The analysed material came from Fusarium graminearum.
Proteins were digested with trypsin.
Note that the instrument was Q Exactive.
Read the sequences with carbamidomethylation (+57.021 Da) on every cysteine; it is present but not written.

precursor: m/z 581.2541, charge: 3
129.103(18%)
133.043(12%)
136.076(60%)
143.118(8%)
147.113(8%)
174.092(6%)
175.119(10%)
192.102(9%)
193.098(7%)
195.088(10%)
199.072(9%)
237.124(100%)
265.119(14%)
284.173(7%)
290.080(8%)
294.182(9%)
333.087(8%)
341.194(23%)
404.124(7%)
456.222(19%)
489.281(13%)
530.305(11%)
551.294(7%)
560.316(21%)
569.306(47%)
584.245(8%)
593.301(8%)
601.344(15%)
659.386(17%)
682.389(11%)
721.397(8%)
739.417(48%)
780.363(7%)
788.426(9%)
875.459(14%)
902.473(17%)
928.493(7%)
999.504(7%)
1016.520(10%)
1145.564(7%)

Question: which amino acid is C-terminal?
Lysine, written K.

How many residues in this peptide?
Its length is 15 residues.

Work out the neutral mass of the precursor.
A neutral mass of 1740.740 Da follows from (m/z − 1.00728) × 3.

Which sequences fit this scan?
TYGDCENYGILN[Deamidated]GHK
Est. probability: 0.99
Alternative assignments: none close

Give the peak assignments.
237.12: a2, 136.08: Y immonium, 739.42: y7, 569.31: y5, 341.19: y3, 456.22: y4, 129.10: y1-H2O, 902.47: y8, 265.12: b2, 133.04: C(cam) immonium, 682.39: y6, 195.09: internal GH, 1016.52: y9, 147.11: y1, 290.08: internal CE, 333.09: internal GDC, 1145.56: y10, 284.17: y2, 404.12: internal CEN

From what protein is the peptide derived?
Uncharacterized protein (MDCFG202_LOCUS108343, A0A8H3PMP0, Gibberella zeae), residues 91 to 105 (not unique: other genes encoding it, 1).

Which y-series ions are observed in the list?
y1, y2, y3, y4, y5, y6, y7, y8, y9 and y10.

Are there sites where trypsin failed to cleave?
The peptide contains none.

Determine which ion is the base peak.
m/z 237.124 is a2: the first 2 residues (TY), charge 1+, minus CO.